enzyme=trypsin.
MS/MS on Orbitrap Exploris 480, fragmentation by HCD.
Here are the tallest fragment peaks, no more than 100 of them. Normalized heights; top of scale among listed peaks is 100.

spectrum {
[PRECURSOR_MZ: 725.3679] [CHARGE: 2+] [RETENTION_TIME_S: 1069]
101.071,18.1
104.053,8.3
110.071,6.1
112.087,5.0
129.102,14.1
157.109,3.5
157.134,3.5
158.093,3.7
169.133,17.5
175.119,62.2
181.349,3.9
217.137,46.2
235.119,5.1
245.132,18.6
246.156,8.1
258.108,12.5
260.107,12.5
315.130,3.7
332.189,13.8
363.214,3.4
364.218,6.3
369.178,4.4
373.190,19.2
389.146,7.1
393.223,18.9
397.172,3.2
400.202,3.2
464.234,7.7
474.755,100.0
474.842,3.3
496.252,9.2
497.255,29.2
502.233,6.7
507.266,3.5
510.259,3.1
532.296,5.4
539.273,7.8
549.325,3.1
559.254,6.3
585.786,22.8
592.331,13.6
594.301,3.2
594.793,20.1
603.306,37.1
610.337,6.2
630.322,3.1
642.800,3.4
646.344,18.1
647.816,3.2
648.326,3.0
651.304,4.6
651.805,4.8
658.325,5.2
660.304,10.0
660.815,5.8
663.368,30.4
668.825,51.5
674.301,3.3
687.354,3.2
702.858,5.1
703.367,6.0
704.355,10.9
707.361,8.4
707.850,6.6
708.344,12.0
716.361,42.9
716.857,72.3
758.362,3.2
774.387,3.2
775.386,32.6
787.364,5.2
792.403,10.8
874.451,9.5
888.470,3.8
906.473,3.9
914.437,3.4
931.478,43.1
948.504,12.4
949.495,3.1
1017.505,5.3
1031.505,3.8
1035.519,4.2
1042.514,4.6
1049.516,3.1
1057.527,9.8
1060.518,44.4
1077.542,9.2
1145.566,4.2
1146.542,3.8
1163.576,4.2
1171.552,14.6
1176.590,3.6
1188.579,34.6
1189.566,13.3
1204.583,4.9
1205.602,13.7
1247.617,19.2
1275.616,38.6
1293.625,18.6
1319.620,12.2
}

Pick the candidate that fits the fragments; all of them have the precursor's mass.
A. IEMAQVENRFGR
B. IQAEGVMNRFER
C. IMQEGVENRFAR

Best fit: C

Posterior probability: 99%
Labelled peaks:
imm(Q) 101.071
imm(M) 104.053
imm(R-NH3) 112.087
y1-H2O+ 157.109
y1-NH3+ 158.093
y1+ 175.119
a2+ 217.137
b2+ 245.132
y2+ 246.156
int QE 258.108
int MQ 260.107
int QEG 315.130
b3+ 373.190
y3+ 393.223
y8++ 474.755
b4+ 502.233
y4-NH3+ 532.296
y9++ 539.273
y4+ 549.325
b5+ 559.254
y10-H2O++ 594.301
y10-NH3++ 594.793
y10++ 603.306
y5-NH3+ 646.344
b6+ 658.325
y5+ 663.368
y11++ 668.825
parent-H2O++ 716.361
parent-NH3++ 716.857
y6-NH3+ 775.386
b7+ 787.364
y6+ 792.403
y7-NH3+ 874.451
y8-NH3+ 931.478
y8+ 948.504
y9-NH3+ 1060.518
y9+ 1077.542
a10+ 1176.590
y10-NH3+ 1188.579
b10+ 1204.583
y10+ 1205.602
a11+ 1247.617
b11+ 1275.616
y11-NH3+ 1319.620